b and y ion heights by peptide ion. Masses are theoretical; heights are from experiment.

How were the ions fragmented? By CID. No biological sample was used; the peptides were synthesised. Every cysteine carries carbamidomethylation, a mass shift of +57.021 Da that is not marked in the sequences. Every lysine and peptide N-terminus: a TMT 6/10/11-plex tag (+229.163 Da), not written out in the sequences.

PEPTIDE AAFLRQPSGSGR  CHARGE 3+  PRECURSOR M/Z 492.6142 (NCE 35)
  175.119	5 = y1
  232.140	3 = y2
  280.643	8 = y6++
  301.207	6 = b1
  319.172	2 = y3
  344.672	2 = y7++
  372.244	11 = b2
  376.194	10 = y4
  394.753	100 = b5++
  422.723	4 = y8++
  458.782	33 = b6++
  463.226	16 = y5
  479.265	10 = y9++
  507.308	1 = b7++
  519.313	40 = b3
  550.824	13 = b8++
  552.799	7 = y10++
  560.279	70 = y6
  579.335	15 = b9++
  588.318	18 = y11++
  622.851	20 = b10++
  632.397	24 = b4
  651.362	35 = b11++
  688.337	28 = y7
  788.498	2 = b5

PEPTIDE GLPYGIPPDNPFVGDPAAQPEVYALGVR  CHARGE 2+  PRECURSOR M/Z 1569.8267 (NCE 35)
  660.392	4 = b4
  678.393	2 = y6
  717.413	19 = b5
  777.462	3 = y7
  830.497	30 = b6
  1003.557	11 = y9
  1131.616	4 = y10
  1139.630	19 = b9
  1155.082	14 = y22++
  1202.653	3 = y11
  1253.673	6 = b10
  1273.690	1 = y12
  1370.193	5 = y26++
  1370.743	100 = y13
  1485.770	2 = y14
  1497.794	3 = b12
  1542.791	8 = y15
  1596.862	4 = b13
  1641.859	4 = y16
  1653.884	2 = b14
  1768.911	27 = b15
  1788.928	1 = y17
  1885.981	7 = y18
  2000.024	14 = y19

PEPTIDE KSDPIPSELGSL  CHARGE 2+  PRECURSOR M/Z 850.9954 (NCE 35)
  389.239	1 = y4
  518.282	1 = y5
  548.842	2 = b6++
  587.428	6 = b1
  592.358	6 = b7++
  656.879	42 = b8++
  674.460	3 = b2
  702.367	48 = y7
  713.421	41 = b9++
  741.932	34 = b10++
  785.448	32 = b11++
  789.487	100 = b3
  886.540	3 = b4
  912.504	30 = y9
  999.624	79 = b5
  1183.709	2 = b7
  1312.751	4 = b8

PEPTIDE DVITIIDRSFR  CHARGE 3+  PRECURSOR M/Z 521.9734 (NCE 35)
  175.119	13 = y1
  283.164	100 = y4++
  322.187	4 = y2
  340.677	3 = y5++
  345.197	17 = b1
  397.219	6 = y6++
  409.219	21 = y3
  444.266	23 = b2
  453.761	5 = y7++
  504.285	8 = y8++
  557.350	26 = b3
  560.827	7 = y9++
  565.320	11 = y4
  578.350	16 = b8++
  610.362	26 = y10++
  621.866	9 = b9++
  658.397	41 = b4
  680.347	6 = y5
  695.401	25 = b10++
  771.481	21 = b5
  793.432	2 = y6
  884.565	4 = b6
  999.592	33 = b7

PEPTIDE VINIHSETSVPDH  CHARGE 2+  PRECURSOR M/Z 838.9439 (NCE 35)
  271.104	8 = y2
  329.239	4 = b1
  368.156	86 = y3
  442.323	5 = b2
  447.274	4 = b6++
  467.225	6 = y4
  511.795	11 = b7++
  554.257	4 = y5
  556.366	11 = b3
  561.265	1 = y10++
  562.319	24 = b8++
  605.835	9 = b9++
  655.305	19 = y6
  669.450	20 = b4
  674.828	3 = y12++
  703.896	5 = b11++
  761.409	58 = b12++
  784.347	4 = y7
  806.509	38 = b5
  871.379	8 = y8
  893.541	6 = b6
  1008.438	10 = y9
  1022.583	19 = b7
  1121.522	3 = y10
  1123.631	15 = b8
  1210.663	16 = b9
  1235.565	5 = y11
  1309.731	100 = b10
  1348.649	5 = y12
  1521.811	14 = b12

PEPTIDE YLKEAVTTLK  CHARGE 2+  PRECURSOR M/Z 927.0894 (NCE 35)
  376.276	88 = y1
  393.234	26 = b1
  489.360	41 = y2
  506.318	18 = b2
  532.331	7 = b5++
  581.865	15 = b6++
  590.407	39 = y3
  632.389	13 = b7++
  674.434	40 = y8++
  682.913	23 = b8++
  691.455	96 = y4
  730.976	69 = y9++
  739.455	6 = b9++
  790.524	47 = y5
  861.561	93 = y6
  863.576	76 = b3
  990.603	67 = y7
  992.618	100 = b4
  1063.655	63 = b5
  1162.724	88 = b6
  1263.771	37 = b7
  1347.861	47 = y8
  1364.819	24 = b8
  1460.945	45 = y9
  1477.903	40 = b9

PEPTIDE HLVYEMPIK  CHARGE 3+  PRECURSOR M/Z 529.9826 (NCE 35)
  293.710	50 = y3++
  359.230	15 = y4++
  371.726	5 = b4++
  376.276	17 = y1
  423.751	5 = y5++
  436.247	59 = b5++
  480.313	2 = b2
  489.360	11 = y2
  501.768	100 = b6++
  505.283	3 = y6++
  550.294	5 = b7++
  579.382	9 = b3
  586.413	91 = y3
  606.836	6 = b8++
  717.453	5 = y4
  742.445	3 = b4
  871.488	14 = b5
  1002.528	17 = b6

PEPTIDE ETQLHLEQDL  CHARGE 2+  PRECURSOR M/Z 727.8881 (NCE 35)
  247.129	1 = y2
  359.213	1 = b1
  375.187	3 = y3
  419.735	15 = b5++
  476.277	7 = b6++
  498.261	3 = y8++
  504.230	2 = y4
  540.798	29 = b7++
  548.785	1 = y9++
  588.319	7 = b3
  604.827	36 = b8++
  617.314	4 = y5
  662.341	100 = b9++
  701.403	19 = b4
  754.373	6 = y6
  838.462	22 = b5
  867.457	2 = y7
  951.546	16 = b6
  1080.589	10 = b7
  1096.563	1 = y9

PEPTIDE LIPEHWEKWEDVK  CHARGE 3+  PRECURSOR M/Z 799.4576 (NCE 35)
  343.254	27 = b1
  376.276	10 = y1
  410.250	1 = b5++
  456.338	35 = b2
  475.344	47 = y2
  553.391	1 = b3
  590.371	10 = y3
  631.879	23 = y6++
  682.434	13 = b4
  696.400	6 = y7++
  719.414	7 = y4
  746.440	16 = b8++
  789.440	14 = y8++
  819.493	6 = b5
  839.479	6 = b9++
  857.969	33 = y9++
  904.001	10 = b10++
  905.493	12 = y5
  922.491	3 = y10++
  961.514	100 = b11++
  971.017	80 = y11++
  1005.572	3 = b6
  1011.048	6 = b12++
  1027.559	29 = y12++
  1134.615	7 = b7
  1262.751	2 = y6
  1391.793	2 = y7